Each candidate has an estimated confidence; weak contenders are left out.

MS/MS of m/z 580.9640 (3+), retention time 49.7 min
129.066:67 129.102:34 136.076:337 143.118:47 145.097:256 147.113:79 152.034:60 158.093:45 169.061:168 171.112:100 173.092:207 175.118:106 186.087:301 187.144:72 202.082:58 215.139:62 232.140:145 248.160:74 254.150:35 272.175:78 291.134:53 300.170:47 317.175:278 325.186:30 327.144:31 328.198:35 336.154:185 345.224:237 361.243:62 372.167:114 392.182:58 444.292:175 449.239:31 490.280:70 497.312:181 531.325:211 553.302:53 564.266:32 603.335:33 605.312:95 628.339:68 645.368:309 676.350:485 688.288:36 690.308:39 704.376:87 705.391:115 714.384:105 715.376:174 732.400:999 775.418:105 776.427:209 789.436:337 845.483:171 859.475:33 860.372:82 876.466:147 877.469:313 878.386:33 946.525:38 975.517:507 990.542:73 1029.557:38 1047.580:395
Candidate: TAYIDSGSTISNSVIGR (high)
Chemical formula: C73H121N21O28; Calculated mass: 1739.8690 Da; Error: +0.7 ppm; Bonds covered: 13 of 16; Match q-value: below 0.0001; Residues the ladder does not order: T1-A2, S6-S8
Assigned peaks:
129.066 67 ?
129.102 34 ?
136.076 337 Imm-Y
143.118 47 IG-CO internal
145.097 256 a2
147.113 79 ?
152.034 60 ?
158.093 45 y1-NH3
169.061 168 ?
171.112 100 IG internal
173.092 207 b2
175.118 106 y1
186.087 301 ?
187.144 72 TI-CO internal
202.082 58 SN internal
215.139 62 TI internal
232.140 145 y2
248.160 74 ?
254.150 35 ?
272.175 78 ?
291.134 53 ?
300.170 47 ?
317.175 278 ?
325.186 30 ?
327.144 31 ?
328.198 35 y3-NH3
336.154 185 b3
345.224 237 y3
361.243 62 ?
372.167 114 ?
392.182 58 YID internal
444.292 175 y4
449.239 31 b4
490.280 70 ?
497.312 181 ?
531.325 211 y5
553.302 53 ?
564.266 32 b5
603.335 33 ?
605.312 95 ?
628.339 68 y6-NH3
645.368 309 y6
676.350 485 ?
688.288 36 ?
690.308 39 b7-H2O
704.376 87 ?
705.391 115 ?
714.384 105 y7-H2O
715.376 174 y7-NH3
732.400 999 y7
775.418 105 ?
776.427 209 ?
789.436 337 ?
845.483 171 y8
859.475 33 ?
860.372 82 ?
876.466 147 ?
877.469 313 ?
878.386 33 b9-H2O
946.525 38 y9
975.517 507 ?
990.542 73 ?
1029.557 38 ?
1047.580 395 ?

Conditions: organism=Sordaria macrospora. For digestion, trypsin was used.